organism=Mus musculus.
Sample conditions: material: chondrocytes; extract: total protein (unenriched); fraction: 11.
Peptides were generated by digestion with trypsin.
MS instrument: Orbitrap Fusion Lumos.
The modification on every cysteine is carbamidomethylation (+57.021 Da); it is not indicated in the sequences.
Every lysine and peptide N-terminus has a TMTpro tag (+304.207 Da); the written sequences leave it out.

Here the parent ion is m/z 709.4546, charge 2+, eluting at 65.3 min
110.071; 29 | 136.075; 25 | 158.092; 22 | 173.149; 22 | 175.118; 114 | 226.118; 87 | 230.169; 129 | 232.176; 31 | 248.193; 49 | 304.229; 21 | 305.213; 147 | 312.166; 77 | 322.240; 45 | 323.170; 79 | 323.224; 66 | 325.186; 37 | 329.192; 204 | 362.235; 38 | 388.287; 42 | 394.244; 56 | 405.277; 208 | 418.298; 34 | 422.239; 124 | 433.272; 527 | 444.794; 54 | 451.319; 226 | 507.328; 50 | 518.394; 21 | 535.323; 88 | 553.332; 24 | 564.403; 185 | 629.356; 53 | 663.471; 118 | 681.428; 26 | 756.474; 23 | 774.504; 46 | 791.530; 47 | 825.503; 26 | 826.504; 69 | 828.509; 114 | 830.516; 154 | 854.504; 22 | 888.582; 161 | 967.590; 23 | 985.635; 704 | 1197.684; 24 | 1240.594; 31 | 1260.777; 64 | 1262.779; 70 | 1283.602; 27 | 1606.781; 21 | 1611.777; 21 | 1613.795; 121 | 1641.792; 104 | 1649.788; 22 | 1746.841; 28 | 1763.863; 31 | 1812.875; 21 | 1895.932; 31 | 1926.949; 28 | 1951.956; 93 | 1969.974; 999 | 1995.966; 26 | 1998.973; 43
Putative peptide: QPPQVLK
Chance of being right: 0.99
Modifications: only the fixed ones | Formula: C53[13C]14H114N12[15N]4O16 | Calculated monoisotopic mass: 1416.8950 Da | Bond coverage: 6 of 6 | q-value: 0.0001 | Precursor neutral mass: 1416.895 Da
Annotated peaks:
985.635: y6
433.272: b1
451.319: y1
405.277: a1
564.403: y2
888.582: y5
305.213: whole tag
422.239: int. PPQV
663.471: y3
535.323: int. PPQVL
323.170: int. PPQ
826.504: a5
444.794: y5²⁺
791.530: y4
774.504: y4-NH3
325.186: int. PQV
967.590: b6
854.504: b5